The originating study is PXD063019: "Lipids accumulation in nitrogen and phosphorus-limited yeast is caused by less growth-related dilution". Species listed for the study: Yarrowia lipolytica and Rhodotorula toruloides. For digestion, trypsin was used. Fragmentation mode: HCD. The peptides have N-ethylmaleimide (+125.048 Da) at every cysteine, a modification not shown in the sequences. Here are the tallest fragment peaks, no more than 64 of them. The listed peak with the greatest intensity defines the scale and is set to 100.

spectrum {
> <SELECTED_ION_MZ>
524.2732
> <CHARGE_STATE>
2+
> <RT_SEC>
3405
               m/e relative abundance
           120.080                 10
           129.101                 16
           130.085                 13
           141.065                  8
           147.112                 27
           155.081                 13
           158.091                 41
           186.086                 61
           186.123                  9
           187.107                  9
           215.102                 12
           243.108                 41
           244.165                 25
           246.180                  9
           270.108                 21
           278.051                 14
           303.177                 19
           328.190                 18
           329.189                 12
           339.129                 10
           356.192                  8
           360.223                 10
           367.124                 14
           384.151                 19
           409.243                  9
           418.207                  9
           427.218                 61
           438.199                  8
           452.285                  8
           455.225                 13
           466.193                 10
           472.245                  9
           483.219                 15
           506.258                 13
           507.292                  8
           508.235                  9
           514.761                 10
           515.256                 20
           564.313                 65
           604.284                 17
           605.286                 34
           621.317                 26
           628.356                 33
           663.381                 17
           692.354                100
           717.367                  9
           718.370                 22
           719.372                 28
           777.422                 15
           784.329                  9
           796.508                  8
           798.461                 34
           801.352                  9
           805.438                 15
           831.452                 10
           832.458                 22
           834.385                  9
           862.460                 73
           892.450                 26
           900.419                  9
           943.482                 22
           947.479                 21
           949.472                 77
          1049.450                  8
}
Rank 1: NAGIALM(+15.99)WR
Reliability: 80%
Other contenders: NAGIALMW(+15.99)R (15%)
Neutral mass: 1046.532 Da
Assigned peaks (best match): {"158.091": "a2+", "186.086": "b2+", "243.108": "b3+", "356.192": "b4+", "508.235": "y3+", "621.317": "y4+", "628.356": "y5-CH4SO+", "692.354": "y5+", "798.461": "y7-CH4SO+", "805.438": "y6+", "862.460": "y7+"}